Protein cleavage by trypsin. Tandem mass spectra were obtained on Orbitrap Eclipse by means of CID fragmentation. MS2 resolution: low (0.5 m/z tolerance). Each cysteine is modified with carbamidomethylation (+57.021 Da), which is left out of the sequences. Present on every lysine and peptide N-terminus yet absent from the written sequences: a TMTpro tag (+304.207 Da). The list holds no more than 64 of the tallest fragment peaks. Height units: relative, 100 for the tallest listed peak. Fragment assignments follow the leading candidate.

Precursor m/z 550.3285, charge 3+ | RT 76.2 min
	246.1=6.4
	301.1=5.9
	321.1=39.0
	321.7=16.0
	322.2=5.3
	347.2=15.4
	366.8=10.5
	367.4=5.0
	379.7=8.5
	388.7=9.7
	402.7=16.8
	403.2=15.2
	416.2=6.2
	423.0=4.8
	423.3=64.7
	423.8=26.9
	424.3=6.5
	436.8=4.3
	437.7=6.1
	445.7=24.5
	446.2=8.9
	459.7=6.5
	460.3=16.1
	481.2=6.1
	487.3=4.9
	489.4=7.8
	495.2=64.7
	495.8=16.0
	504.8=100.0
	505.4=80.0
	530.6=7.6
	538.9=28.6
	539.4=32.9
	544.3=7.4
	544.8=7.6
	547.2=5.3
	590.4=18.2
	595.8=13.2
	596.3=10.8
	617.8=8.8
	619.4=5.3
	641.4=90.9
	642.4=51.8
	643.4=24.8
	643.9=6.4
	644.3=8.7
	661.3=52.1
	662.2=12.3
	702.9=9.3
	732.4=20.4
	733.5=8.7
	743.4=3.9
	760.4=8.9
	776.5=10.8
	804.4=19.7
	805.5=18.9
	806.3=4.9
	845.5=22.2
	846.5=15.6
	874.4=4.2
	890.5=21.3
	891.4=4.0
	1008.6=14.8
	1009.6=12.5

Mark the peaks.
504.8 (b7^2), 641.4 (y7), 423.3 (b6^2), 321.1 (y7^2), 845.5 (b6), 732.4 (b5), 804.4 (y8), 402.7 (y8^2), 495.8 (b7-H2O^2), 846.5 (b6 iso1), 1008.6 (b7), 702.9 (b12^2), 617.8 (b10^2), 733.5 (b5 iso1), 246.1 (y2), 416.2 (y4), 619.4 (b4), 487.3 (y5)

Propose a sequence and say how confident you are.
1) TGVGLLYPGAVAAR, probability 0.99